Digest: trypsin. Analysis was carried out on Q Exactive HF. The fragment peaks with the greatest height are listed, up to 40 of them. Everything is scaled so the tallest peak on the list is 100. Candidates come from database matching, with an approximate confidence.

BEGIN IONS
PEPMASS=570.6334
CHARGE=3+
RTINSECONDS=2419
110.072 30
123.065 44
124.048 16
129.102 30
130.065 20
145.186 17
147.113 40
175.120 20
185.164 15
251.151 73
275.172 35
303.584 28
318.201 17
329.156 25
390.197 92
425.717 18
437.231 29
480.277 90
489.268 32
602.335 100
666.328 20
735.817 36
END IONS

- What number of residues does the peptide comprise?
  Number of residues: 15.

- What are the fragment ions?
  H immonium (110.072), y1-H2O+ (129.102), y1+ (147.113), b2+ (251.151), y3+ (275.172), y4+ (390.197), b3+ (437.231), y5+ (489.268)

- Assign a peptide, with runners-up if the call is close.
  LHWTQIDDVLVDGAK
Chance of being right: 0.99

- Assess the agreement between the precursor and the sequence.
  The calculated m/z is 570.6334, so the error is 0.0 ppm.

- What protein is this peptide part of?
  tRNA-splicing ligase RtcB (rtcB, Q8U0H4), residues 628 to 642.

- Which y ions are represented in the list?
  y1, y3, y4 and y5.